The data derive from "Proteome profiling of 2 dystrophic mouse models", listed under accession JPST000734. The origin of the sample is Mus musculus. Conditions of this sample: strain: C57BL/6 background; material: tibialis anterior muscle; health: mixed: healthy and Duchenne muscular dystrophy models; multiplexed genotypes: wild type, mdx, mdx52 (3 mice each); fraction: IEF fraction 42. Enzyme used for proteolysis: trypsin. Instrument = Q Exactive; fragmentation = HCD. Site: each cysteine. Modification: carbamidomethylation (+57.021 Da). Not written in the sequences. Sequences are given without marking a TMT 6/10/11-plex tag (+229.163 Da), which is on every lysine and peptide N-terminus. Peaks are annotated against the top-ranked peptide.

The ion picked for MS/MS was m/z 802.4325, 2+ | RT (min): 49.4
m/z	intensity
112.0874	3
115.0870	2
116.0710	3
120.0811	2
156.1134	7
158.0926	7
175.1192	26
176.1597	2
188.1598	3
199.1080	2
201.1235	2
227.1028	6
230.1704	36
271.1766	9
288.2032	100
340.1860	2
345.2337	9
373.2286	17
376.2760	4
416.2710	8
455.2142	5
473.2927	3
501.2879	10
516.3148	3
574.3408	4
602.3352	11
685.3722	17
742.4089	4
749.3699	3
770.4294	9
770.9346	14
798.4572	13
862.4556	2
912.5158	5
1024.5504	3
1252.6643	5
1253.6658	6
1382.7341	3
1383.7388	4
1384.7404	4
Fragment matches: 175.1192 is y1 | 288.2032 is y2 | 516.3148 is y4 | 742.4089 is y6 | 373.2286 is b1 | 501.2879 is b2 | 602.3352 is b3 | 749.3699 is b4 | 862.4556 is b5 | 158.0926 is y1-17 | 271.1766 is y2-17 | 685.3722 is b4-64 | 798.4572 is b5-64 | 1024.5504 is b7-64 | 1252.6643 is b9-64 | 345.2337 is a1 | 473.2927 is a2 | 574.3408 is a3 | 770.4294 is precursor-64^2+ | 199.1080 is internal PE-28 | 227.1028 is internal PE | 340.1860 is internal LPE | 455.2142 is internal PELD | 112.0874 is Imm-R-17 | 230.1704 is tag ion | 770.9346 is precursor-64^2+ isotope | 1253.6658 is b9-64 isotope
Best candidate: E(+14.02)QTM(+15.99)LPELDLR (confidence 90%)
Chemical formula: C66[13C]4H119N16[15N]O23S; Precursor error: +0.9 ppm; Matched intensity: 87%; Cleavages seen: 8 of 10; Organism: Mus musculus